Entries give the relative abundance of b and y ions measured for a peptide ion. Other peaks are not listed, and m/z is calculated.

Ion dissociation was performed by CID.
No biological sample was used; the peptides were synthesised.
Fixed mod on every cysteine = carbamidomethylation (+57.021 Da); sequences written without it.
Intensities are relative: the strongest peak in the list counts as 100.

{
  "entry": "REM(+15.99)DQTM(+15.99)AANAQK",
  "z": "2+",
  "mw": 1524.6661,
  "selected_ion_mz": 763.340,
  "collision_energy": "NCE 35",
  "msms": {"275.171": [35, "y2"], "286.151": [5, "b2"], "346.208": [26, "y3"], "375.184": [15, "y7^2"], "460.251": [38, "y4"], "498.200": [8, "b8^2"], "531.289": [22, "y5"], "533.718": [21, "b9^2"], "547.251": [34, "y10^2"], "548.213": [99, "b4"], "590.740": [22, "b10^2"], "602.326": [21, "y6"], "626.258": [67, "b11^2"], "676.272": [37, "b5"], "690.288": [55, "b12^2"], "749.361": [40, "y7"], "850.409": [10, "y8"], "924.355": [12, "b7"], "978.467": [100, "y9"], "995.392": [38, "b8"], "1066.429": [46, "b9"], "1093.494": [3, "y10"], "1180.472": [31, "b10"], "1251.509": [59, "b11"], "1379.568": [13, "b12"]}
}

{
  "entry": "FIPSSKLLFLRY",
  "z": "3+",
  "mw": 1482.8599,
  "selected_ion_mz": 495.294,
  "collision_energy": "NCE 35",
  "msms": {"182.081": [1, "y1"], "261.160": [10, "b2"], "299.671": [1, "y4^2"], "338.182": [1, "y2"], "356.213": [1, "y5^2"], "358.213": [1, "b3"], "387.231": [1, "b7^2"], "412.755": [1, "y6^2"], "443.773": [1, "b8^2"], "451.266": [1, "y3"], "476.803": [1, "y7^2"], "517.308": [1, "b9^2"], "520.319": [1, "y8^2"], "532.277": [1, "b5"], "563.835": [1, "y9^2"], "573.850": [1, "b10^2"], "598.335": [1, "y4"], "612.361": [100, "y10^2"], "660.372": [1, "b6"], "668.903": [1, "y11^2"], "711.419": [1, "y5"], "773.456": [1, "b7"], "886.540": [1, "b8"], "952.598": [1, "y7"]}
}

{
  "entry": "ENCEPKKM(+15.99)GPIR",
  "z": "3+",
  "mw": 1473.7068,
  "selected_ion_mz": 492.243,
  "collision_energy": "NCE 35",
  "msms": {"175.119": [2, "y1"], "193.132": [1, "y3^2"], "244.093": [2, "b2"], "288.203": [1, "y2"], "295.160": [8, "y5^2"], "359.207": [14, "y6^2"], "379.661": [1, "b6^2"], "385.256": [4, "y3"], "404.123": [2, "b3"], "423.255": [2, "y7^2"], "442.277": [17, "y4"], "443.708": [6, "b7^2"], "471.781": [100, "y8^2"], "517.226": [1, "b8^2"], "533.166": [3, "b4"], "536.303": [17, "y9^2"], "545.736": [1, "b9^2"], "589.313": [10, "y5"], "616.318": [53, "y10^2"], "630.219": [1, "b5"], "650.805": [2, "b11^2"], "673.339": [6, "y11^2"], "717.408": [2, "y6"], "758.314": [1, "b6"], "886.409": [1, "b7"], "942.555": [1, "y8"]}
}

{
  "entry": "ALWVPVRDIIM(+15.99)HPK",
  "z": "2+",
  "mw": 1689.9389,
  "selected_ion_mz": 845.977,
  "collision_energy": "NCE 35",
  "msms": {"244.166": [19, "y2"], "371.208": [52, "b3"], "381.224": [23, "y3"], "435.231": [2, "y7^2"], "469.266": [5, "b8^2"], "470.276": [22, "b4"], "513.282": [8, "y8^2"], "528.260": [16, "y4"], "567.329": [6, "b5"], "582.350": [9, "b10^2"], "611.342": [38, "y10^2"], "641.344": [13, "y5"], "655.868": [11, "b11^2"], "660.876": [19, "y11^2"], "666.397": [10, "b6"], "724.398": [69, "b12^2"], "754.428": [82, "y6"], "772.924": [22, "b13^2"], "810.458": [35, "y13^2"], "822.498": [37, "b7"], "869.455": [9, "y7"], "937.525": [68, "b8"], "1025.556": [9, "y8"], "1050.609": [22, "b9"], "1124.625": [7, "y9"], "1163.693": [74, "b10"], "1221.677": [69, "y10"], "1310.729": [100, "b11"], "1320.746": [5, "y11"], "1447.788": [95, "b12"], "1506.825": [2, "y12"], "1544.841": [2, "b13"]}
}

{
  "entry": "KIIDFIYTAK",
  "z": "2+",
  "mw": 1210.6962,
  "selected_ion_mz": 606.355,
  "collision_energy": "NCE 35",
  "msms": {"218.150": [4, "y2"], "242.186": [7, "b2"], "298.176": [1, "y5^2"], "309.186": [1, "b5^2"], "319.198": [7, "y3"], "355.270": [7, "b3"], "429.224": [1, "y7^2"], "447.260": [1, "b7^2"], "470.297": [25, "b4"], "482.261": [18, "y4"], "497.784": [2, "b8^2"], "533.303": [1, "b9^2"], "542.308": [3, "y9^2"], "595.345": [13, "y5"], "617.366": [4, "b5"], "730.450": [11, "b6"], "742.413": [45, "y6"], "857.440": [37, "y7"], "893.513": [7, "b7"], "970.524": [100, "y8"], "994.561": [8, "b8"], "1065.598": [15, "b9"], "1083.609": [55, "y9"]}
}

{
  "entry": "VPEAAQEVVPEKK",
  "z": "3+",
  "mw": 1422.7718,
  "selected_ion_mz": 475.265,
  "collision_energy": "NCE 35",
  "msms": {"138.108": [1, "y2^2"], "147.113": [1, "y1"], "197.128": [4, "b2"], "251.155": [8, "y4^2"], "275.208": [15, "y2"], "300.689": [5, "y5^2"], "326.171": [1, "b3"], "350.224": [5, "y6^2"], "397.208": [1, "b4"], "404.250": [2, "y3"], "414.745": [2, "y7^2"], "468.245": [1, "b5"], "478.774": [1, "y8^2"], "501.303": [45, "y4"], "514.293": [3, "y9^2"], "549.811": [8, "y10^2"], "596.304": [3, "b6"], "600.372": [13, "y5"], "614.333": [44, "y11^2"], "639.340": [1, "b12^2"], "662.859": [100, "y12^2"], "699.440": [4, "y6"], "725.346": [20, "b7"], "824.415": [20, "b8"], "828.483": [2, "y7"], "923.483": [11, "b9"], "1027.578": [1, "y9"], "1098.615": [1, "y10"], "1149.579": [1, "b11"]}
}

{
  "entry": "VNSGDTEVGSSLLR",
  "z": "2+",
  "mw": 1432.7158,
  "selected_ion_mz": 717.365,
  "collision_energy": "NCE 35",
  "msms": {"214.119": [2, "b2"], "288.203": [7, "y2"], "301.151": [3, "b3"], "358.172": [2, "b4"], "366.224": [1, "y7^2"], "401.287": [6, "y3"], "430.745": [1, "y8^2"], "473.199": [9, "b5"], "481.269": [1, "y9^2"], "488.319": [14, "y4"], "538.783": [2, "y10^2"], "567.293": [1, "y11^2"], "574.247": [9, "b6"], "575.351": [16, "y5"], "610.810": [21, "y12^2"], "632.373": [100, "y6"], "667.831": [11, "y13^2"], "703.289": [14, "b7"], "731.441": [53, "y7"], "802.358": [19, "b8"], "859.379": [5, "b9"], "860.484": [28, "y8"], "946.411": [4, "b10"], "961.531": [26, "y9"], "1033.443": [2, "b11"], "1076.558": [9, "y10"], "1133.580": [16, "y11"], "1146.527": [3, "b12"], "1220.612": [27, "y12"], "1259.611": [6, "b13"], "1334.655": [1, "y13"]}
}

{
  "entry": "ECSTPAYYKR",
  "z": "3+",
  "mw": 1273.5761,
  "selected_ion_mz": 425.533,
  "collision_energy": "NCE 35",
  "msms": {"152.111": [1, "y2^2"], "175.119": [1, "y1"], "233.642": [1, "y3^2"], "290.081": [1, "b2"], "303.214": [1, "y2"], "315.174": [2, "y4^2"], "399.219": [100, "y6^2"], "449.743": [18, "y7^2"], "478.160": [1, "b4"], "493.259": [62, "y8^2"], "550.740": [1, "b9^2"], "573.274": [1, "y9^2"], "575.213": [1, "b5"], "629.341": [1, "y4"], "646.250": [1, "b6"], "700.378": [1, "y5"], "797.430": [1, "y6"], "809.313": [1, "b7"], "898.478": [1, "y7"]}
}